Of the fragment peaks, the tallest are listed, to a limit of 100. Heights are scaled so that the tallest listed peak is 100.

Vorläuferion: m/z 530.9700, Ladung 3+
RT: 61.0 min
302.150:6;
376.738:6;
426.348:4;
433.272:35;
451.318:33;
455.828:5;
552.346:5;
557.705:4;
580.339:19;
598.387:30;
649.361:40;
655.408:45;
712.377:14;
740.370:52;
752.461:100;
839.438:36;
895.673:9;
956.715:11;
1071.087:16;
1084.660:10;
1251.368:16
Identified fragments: 752.461 (y4), 740.370 (b3), 655.408 (y3), 839.438 (b4), 433.272 (b1), 451.318 (y1), 598.387 (y2), 580.339 (b2), 712.377 (a3), 376.738 (y4^2), 302.150 (int. PGF), 552.346 (a2)
Top hit: (+304.21)-QFC(+57.02)VPGFK(+304.21)
Confidence: high
PTMs: a TMTpro tag on the N-terminus, carbamidomethylation on C3 and a TMTpro tag on K8
Elemental formula: C62[13C]14H117N13[15N]4O17S
Calculated mass: 1589.8885 Da
Mass error: -0.2 ppm
Bond coverage: 7 of 7
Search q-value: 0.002
Observed mass: 1589.888 Da
Stretches of unproven order: none

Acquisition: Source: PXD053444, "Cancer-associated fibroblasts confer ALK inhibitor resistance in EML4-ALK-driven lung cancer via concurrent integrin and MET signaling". The origin of the sample is Homo sapiens. Conditions of this sample: run type: fraction series; extract: whole proteome (no phospho-enrichment); tmt channels: vehicle (DMSO) or ALK inhibitor (AL1), monoculture or coculture with fibroblasts, 4 replicates each; fraction: 03. The sample was digested using trypsin. Instrument for these spectra: Q Exactive.